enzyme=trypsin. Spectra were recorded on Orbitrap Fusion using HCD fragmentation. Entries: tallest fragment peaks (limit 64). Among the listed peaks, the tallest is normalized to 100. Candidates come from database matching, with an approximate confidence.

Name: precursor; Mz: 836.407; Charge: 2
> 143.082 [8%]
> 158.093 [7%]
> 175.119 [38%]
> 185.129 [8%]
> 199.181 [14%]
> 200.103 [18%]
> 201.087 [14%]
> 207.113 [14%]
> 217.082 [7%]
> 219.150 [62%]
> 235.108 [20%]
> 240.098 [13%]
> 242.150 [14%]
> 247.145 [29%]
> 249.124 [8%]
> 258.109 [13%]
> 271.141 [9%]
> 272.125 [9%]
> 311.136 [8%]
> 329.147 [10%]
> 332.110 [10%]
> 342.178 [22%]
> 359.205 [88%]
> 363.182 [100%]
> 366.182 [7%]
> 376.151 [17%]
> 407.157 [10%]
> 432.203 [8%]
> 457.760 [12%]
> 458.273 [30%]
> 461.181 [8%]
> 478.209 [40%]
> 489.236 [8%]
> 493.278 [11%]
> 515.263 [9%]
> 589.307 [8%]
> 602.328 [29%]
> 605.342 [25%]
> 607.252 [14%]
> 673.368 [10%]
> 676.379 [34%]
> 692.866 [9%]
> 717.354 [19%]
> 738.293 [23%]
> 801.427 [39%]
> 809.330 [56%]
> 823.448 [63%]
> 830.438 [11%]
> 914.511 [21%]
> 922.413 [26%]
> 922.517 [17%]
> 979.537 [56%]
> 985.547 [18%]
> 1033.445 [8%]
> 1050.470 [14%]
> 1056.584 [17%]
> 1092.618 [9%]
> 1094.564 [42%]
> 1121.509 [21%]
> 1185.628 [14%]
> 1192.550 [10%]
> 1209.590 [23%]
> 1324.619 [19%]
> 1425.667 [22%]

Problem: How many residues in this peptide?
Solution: Residues: 15.

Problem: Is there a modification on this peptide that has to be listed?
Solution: Yes. Present: deamidation on N6.

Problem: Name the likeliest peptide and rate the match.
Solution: VFTDDN[Deamidated]GVFAFVPSR (confidence 99%)

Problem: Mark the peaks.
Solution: 175.119 is y1 | 359.205 is y3 | 458.273 is y4 | 605.342 is y5 | 676.379 is y6 | 823.448 is y7 | 922.517 is y8 | 979.537 is y9 | 1094.564 is y10 | 1209.590 is y11 | 1324.619 is y12 | 1425.667 is y13 | 247.145 is b2 | 158.093 is y1-NH3 | 342.178 is y3-NH3 | 219.150 is a2 | 217.082 is internal TD | 249.124 is internal FT | 272.125 is internal N[Deamidated]GV | 332.110 is internal TDD | 366.182 is internal FAF

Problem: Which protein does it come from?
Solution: Nickel transporter (HMPREF0397_1681, D5REP6), residues 221 to 235.

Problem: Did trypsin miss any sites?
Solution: Missed sites: 0.

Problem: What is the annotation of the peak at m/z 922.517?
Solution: Peak at m/z 922.517, assigned y8: the last 8 residues (VFAFVPSR), charge 1+.